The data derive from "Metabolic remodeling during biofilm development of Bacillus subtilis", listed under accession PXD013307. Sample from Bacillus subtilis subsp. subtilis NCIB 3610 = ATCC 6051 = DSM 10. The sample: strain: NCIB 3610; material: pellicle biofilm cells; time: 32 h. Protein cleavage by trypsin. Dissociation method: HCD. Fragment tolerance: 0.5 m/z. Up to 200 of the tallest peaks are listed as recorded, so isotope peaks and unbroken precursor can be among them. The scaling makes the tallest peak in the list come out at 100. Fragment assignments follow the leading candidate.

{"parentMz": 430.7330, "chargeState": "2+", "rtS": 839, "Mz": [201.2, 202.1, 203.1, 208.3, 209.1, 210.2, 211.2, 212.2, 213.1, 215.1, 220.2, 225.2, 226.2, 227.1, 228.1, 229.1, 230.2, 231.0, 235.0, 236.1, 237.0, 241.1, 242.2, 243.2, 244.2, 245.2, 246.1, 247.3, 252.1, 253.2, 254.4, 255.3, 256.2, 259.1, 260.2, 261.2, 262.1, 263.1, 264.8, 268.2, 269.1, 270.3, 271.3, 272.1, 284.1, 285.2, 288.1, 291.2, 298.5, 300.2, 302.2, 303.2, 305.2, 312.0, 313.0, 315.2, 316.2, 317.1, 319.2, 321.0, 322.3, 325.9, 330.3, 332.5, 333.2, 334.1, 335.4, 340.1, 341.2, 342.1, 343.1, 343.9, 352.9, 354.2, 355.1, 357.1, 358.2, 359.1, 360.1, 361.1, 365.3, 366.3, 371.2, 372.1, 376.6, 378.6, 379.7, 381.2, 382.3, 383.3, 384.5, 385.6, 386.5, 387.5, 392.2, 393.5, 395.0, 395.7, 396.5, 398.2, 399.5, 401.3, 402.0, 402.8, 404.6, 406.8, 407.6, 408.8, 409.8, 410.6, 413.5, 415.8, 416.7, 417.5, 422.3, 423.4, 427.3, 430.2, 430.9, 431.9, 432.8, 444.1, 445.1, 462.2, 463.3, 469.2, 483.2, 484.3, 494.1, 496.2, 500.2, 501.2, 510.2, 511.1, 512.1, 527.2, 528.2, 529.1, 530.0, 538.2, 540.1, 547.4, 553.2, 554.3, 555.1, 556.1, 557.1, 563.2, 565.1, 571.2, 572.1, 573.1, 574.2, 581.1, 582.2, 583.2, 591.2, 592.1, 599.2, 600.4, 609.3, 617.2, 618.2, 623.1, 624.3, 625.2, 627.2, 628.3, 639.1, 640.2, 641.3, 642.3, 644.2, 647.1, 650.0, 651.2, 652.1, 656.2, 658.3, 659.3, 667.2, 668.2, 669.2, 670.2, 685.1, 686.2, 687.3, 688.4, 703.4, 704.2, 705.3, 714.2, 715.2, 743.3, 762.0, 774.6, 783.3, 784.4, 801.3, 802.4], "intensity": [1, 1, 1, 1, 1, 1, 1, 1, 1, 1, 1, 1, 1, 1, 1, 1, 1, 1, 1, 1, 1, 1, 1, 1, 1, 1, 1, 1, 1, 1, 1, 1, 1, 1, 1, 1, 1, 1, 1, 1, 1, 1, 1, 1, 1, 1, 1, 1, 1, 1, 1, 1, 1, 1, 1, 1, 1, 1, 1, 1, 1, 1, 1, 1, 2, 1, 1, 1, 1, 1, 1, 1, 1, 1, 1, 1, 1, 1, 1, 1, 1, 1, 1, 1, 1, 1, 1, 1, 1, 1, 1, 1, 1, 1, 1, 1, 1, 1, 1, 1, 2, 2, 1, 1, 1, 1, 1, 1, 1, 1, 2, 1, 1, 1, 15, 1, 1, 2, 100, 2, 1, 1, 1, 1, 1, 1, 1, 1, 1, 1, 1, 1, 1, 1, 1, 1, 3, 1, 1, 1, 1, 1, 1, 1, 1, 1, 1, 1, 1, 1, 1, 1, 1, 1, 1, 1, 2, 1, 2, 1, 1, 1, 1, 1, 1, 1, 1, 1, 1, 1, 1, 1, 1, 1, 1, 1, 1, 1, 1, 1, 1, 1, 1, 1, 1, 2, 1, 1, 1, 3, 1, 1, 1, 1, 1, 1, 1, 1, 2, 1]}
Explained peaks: 333.2 [y3], 462.2 [y4], 591.2 [y5], 704.2 [y6], 528.2 [b4], 599.2 [b5], 686.2 [b6], 316.2 [y3-NH3], 382.3 [b3-NH3], 511.1 [b4-NH3], 582.2 [b5-NH3], 668.2 [b6-H2O], 371.2 [a3], 500.2 [a4], 571.2 [a5], 658.3 [a6], 463.3 [y4 isotope], 512.1 [b4-NH3 isotope], 529.1 [b4 isotope], 583.2 [b5-NH3 isotope], 592.1 [y5 isotope], 600.4 [b5 isotope], 687.3 [b6 isotope], 705.3 [y6 isotope]
Call: RIEEASR - very high
Calculated mass: 859.4512 Da
Error: +0.3 ppm
Intensity explained: 14%
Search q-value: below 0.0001
From protein: Uncharacterized protein YxjG (yxjG, P42318)
Taxon: Bacillus subtilis